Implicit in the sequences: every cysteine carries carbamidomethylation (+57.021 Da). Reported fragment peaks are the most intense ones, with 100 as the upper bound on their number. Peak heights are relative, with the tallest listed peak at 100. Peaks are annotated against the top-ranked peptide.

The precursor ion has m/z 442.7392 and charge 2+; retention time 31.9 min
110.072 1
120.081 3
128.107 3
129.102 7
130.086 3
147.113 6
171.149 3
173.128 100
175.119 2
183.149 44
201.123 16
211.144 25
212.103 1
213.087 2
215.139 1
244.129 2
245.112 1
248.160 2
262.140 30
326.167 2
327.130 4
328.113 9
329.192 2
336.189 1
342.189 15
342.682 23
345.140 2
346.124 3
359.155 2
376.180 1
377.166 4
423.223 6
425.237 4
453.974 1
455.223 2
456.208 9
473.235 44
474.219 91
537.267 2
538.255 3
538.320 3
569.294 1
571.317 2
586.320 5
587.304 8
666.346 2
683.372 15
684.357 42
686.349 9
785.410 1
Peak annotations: [(147.113, "y1"), (262.140, "y2"), (377.166, "y3"), (474.219, "y4"), (587.304, "y5"), (684.357, "y6"), (342.682, "y6++"), (201.123, "b2"), (129.102, "y1-H2O"), (130.086, "y1-NH3"), (244.129, "y2-H2O"), (245.112, "y2-NH3"), (359.155, "y3-H2O"), (456.208, "y4-H2O"), (569.294, "y5-H2O"), (666.346, "y6-H2O"), (173.128, "a2"), (183.149, "internal-LP-CO"), (211.144, "internal-LP"), (213.087, "internal-PN(deam)"), (328.113, "internal-PN(deam)D"), (423.223, "internal-PLPN(deam)"), (538.255, "internal-PLPN(deam)D")]
Rank 1: SLPLPN(deam)DK
P(correct): 99%
Elemental formula: C39H65N9O14
Monoisotopic mass: 883.4651 Da
Error: -1.4 ppm
From protein: U3 small nucleolar RNA-associated protein 4 homolog (UTP4, Q969X6)
Location: 610-617
Species: Homo sapiens
Residues whose order the peaks leave open: S1-L2

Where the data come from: Source organism: Homo sapiens. The protease used was trypsin. Which fragmentation method? HCD.